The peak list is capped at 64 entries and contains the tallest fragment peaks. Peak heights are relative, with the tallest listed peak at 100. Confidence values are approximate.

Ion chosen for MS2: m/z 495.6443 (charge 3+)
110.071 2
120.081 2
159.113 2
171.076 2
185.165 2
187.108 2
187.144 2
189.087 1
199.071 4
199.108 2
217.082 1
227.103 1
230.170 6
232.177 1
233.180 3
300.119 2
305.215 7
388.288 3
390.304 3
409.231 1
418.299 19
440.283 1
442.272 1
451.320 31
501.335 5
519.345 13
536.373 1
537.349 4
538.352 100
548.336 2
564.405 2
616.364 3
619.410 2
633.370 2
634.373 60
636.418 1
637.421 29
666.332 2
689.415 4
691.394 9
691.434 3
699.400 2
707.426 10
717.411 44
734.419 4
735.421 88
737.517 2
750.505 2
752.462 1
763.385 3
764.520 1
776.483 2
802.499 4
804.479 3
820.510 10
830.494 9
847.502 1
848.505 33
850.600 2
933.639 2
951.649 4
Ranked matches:
- [+304.2071]-LTDTLVSK[+304.2071]	99%
Monoisotopic mass: 1483.9107 Da
Precursor error: +0.3 ppm
Matched intensity: 84%
Bond coverage: 7 of 7
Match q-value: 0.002
Ion assignments:
| m/z | ion |
|---|---|
| 451.320 | y1 |
| 538.352 | y2 |
| 637.421 | y3 |
| 750.505 | y4 |
| 418.299 | b1 |
| 519.345 | b2 |
| 634.373 | b3 |
| 735.421 | b4 |
| 848.505 | b5 |
| 619.410 | y3-H2O |
| 501.335 | b2-H2O |
| 616.364 | b3-H2O |
| 717.411 | b4-H2O |
| 830.494 | b5-H2O |
| 390.304 | a1 |
| 707.426 | a4 |
| 820.510 | a5 |
| 159.113 | VS-CO internal |
| 187.108 | VS internal |
| 189.087 | TD-CO internal |
| 199.071 | TD-H2O internal |
| 217.082 | TD internal |
| 305.215 | whole tag |

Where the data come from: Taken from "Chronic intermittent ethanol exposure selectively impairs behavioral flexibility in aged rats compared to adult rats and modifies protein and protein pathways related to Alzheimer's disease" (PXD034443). Biological source: Rattus norvegicus. Conditions of this sample: material: hippocampus; time: young adult (8 weeks old at start); tmt mix: ethanol gavage and water gavage rats; fraction: 10. enzyme=trypsin. Acquisition was done on Q Exactive HF.